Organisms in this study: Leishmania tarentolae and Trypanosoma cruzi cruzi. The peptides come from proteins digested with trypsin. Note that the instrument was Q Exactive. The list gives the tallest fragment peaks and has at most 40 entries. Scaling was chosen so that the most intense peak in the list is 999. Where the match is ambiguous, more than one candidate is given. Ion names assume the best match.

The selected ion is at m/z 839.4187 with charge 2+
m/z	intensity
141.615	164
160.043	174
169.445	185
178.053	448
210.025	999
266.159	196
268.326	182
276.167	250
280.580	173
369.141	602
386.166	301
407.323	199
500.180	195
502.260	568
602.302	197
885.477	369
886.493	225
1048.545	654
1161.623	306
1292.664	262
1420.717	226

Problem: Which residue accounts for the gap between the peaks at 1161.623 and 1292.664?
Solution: The observed gap, 131.041, agrees with the residue mass of methionine (M), 131.040.

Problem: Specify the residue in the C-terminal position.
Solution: Arginine (R).

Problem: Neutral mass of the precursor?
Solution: The neutral mass is 1676.823 Da, from (m/z − 1.00728) × 2.

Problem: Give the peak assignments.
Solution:
276.167 → y2 +TR
502.260 → y4 +PE
885.477 → y8
1048.545 → y9 +Y
1161.623 → y10 +L
1292.664 → y11 +M
1420.717 → y12 +Q
386.166 → b3 +QEQ
369.141 → b3-NH3
500.180 → b4-NH3

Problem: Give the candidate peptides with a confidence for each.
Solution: QEQMLYGVNIPETR - very high, 99%

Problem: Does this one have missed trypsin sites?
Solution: No missed sites.

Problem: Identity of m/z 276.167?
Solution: Ion y2 is the peak at m/z 276.167: the last 2 residues (TR), charge 1+.

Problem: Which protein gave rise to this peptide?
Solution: Uncharacterized protein (LtaPh_2005600, A0A640KEI6, Leishmania tarentolae), residues 115 to 128.

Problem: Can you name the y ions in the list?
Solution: y2, y4, y8, y9, y10, y11 and y12.